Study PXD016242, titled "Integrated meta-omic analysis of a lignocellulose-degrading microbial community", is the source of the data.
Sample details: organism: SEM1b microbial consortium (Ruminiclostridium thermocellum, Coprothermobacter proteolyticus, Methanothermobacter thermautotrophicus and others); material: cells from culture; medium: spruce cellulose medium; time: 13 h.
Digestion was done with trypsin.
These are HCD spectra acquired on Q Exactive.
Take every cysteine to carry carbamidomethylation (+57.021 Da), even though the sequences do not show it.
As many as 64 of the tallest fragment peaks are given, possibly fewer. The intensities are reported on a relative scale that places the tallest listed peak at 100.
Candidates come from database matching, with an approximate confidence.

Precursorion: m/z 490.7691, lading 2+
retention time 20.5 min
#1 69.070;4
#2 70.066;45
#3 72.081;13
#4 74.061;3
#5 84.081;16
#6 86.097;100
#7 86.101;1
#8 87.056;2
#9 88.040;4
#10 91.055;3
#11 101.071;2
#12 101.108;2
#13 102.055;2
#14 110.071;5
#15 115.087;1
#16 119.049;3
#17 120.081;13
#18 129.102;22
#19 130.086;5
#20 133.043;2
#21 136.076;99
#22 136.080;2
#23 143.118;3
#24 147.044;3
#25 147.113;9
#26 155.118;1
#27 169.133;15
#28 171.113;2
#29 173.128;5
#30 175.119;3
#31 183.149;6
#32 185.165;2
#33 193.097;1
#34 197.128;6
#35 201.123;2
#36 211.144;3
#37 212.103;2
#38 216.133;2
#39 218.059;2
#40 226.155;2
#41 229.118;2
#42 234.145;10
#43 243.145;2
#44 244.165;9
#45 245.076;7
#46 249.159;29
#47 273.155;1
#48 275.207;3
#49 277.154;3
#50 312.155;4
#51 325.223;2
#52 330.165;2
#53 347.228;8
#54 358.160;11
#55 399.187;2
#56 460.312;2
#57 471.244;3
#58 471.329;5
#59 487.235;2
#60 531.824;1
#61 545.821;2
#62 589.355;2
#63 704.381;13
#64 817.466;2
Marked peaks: 147.113: y1 +K, 234.145: y2 +S, 347.228: y3 +L, 460.312: y4 +I, 589.355: y5 +E, 704.381: y6 +D, 817.466: y7 +I, 277.154: b2 +YI, 129.102: y1-H2O, 130.086: y1-NH3, 216.133: y2-H2O, 249.159: a2, 173.128: internal LS-CO, 201.123: internal LS, 229.118: internal ID, 245.076: internal DE, 358.160: internal IDE, 471.244: internal IDEI, 84.081: imm(K-NH3), 86.097: imm(L/I), 88.040: imm(D), 101.108: imm(K), 102.055: imm(E), 136.076: imm(Y)
Likeliest peptide: YIDEILSK
ID confidence: almost certain
Chemical formula: C45H73N9O15
Theoretical neutral mass: 979.5226 Da
Mass error: +1.1 ppm
Share of listed intensity explained: 66%
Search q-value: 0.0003
Organism: Acetivibrio thermocellus